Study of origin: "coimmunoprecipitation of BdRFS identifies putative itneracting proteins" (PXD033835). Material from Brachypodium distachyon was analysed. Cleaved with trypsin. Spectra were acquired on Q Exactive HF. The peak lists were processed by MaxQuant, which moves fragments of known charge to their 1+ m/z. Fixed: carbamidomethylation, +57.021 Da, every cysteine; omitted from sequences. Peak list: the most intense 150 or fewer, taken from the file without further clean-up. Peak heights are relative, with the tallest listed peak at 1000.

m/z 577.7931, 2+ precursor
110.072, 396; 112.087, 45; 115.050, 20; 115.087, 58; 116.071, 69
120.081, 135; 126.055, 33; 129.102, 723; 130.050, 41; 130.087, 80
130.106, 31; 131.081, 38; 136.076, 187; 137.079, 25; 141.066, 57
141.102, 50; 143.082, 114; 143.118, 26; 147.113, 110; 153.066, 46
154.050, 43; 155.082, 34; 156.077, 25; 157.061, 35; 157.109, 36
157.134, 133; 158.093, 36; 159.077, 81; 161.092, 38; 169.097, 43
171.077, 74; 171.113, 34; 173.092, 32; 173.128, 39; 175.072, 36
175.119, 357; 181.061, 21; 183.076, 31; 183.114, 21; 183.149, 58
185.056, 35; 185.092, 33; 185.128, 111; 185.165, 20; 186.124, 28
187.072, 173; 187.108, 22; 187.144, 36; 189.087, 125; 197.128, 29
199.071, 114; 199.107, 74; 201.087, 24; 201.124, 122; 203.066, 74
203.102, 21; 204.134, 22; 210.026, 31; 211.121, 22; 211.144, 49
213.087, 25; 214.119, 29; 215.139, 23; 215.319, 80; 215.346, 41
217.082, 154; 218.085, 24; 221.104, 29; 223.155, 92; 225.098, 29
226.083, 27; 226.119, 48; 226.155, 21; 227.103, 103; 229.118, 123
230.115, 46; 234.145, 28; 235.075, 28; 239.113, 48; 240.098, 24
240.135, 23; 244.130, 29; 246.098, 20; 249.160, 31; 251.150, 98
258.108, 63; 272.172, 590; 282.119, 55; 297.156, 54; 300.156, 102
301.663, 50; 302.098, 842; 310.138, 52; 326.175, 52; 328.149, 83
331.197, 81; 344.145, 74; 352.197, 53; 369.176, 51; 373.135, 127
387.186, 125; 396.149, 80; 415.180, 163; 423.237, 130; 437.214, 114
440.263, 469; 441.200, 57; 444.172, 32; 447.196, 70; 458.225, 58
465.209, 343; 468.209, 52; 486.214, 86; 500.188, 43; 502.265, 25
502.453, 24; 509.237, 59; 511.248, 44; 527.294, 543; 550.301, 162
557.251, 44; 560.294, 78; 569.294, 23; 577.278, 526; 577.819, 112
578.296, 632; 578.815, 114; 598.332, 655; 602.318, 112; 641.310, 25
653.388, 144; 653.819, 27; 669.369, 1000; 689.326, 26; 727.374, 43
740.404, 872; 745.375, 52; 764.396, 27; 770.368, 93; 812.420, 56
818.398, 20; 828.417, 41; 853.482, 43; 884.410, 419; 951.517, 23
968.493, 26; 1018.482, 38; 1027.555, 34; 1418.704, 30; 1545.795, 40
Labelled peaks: [(669.369, "y7"), (740.404, "y8"), (302.098, "b3"), (598.332, "y6"), (527.294, "y5"), (440.263, "y4"), (175.119, "y1"), (187.072, "b2"), (415.180, "b4"), (157.134, "internal LA-CO"), (423.237, "y4-NH3"), (387.186, "a4"), (229.118, "internal DL"), (201.124, "internal DL-CO"), (143.082, "internal AA"), (185.128, "internal LA"), (300.156, "internal DLA"), (486.214, "b5"), (159.077, "a2"), (344.145, "internal DDL"), (115.087, "internal AA-CO"), (458.225, "a5"), (468.209, "b5-H2O"), (141.102, "internal PA-CO"), (230.115, "internal AAS"), (112.087, "immonium R-NH3"), (557.251, "b6"), (853.482, "y9"), (169.097, "internal PA"), (157.109, "y1-H2O"), (158.093, "y1-NH3"), (185.092, "internal SP"), (214.119, "internal AAA")]
First choice: ADDLAAASPPAR
Posterior probability: 99%
Modified residues: none; Elemental formula: C48H79N15O18; Calculated mass: 1153.5728 Da; Precursor error: -1.0 ppm; Share of listed intensity explained: 42%; Protein match: Uncharacterized protein (LOC100833314, I1IJL2); Location: 48-59; Taxon: Brachypodium distachyon; Precursor neutral mass: 1153.572 Da